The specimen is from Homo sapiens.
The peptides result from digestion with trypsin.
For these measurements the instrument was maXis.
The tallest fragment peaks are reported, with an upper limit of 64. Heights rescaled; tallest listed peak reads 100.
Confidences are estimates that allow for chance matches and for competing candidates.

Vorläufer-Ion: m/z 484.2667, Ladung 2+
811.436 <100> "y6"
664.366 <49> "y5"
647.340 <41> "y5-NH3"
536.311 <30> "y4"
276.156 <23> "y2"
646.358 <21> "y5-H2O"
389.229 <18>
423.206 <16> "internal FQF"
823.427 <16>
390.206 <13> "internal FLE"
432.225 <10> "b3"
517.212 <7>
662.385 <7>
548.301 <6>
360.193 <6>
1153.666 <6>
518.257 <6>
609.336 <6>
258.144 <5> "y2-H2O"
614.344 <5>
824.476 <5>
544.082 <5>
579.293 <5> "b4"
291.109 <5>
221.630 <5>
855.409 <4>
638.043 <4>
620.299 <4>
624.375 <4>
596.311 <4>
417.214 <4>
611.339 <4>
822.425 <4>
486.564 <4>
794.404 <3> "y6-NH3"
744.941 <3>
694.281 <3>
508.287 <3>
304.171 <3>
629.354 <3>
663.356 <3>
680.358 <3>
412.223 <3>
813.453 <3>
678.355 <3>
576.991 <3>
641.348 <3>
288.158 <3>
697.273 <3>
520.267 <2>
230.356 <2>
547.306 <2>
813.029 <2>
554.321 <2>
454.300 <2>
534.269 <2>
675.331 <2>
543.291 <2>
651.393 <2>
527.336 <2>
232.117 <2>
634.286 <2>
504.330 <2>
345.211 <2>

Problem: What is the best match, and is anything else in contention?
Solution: [Carbamidomethyl]-VFQFLEK
Probability correct: 0.85

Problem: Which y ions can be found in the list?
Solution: y2, y4, y5 and y6.

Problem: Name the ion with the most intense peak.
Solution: You are looking at y6 at m/z 811.436, which corresponds to the last 6 residues (FQFLEK), charge 1+.

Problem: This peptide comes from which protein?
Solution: Complement C5 (C5, P01031), residues 623 to 629; the same sequence is also encoded elsewhere (other genes: 1).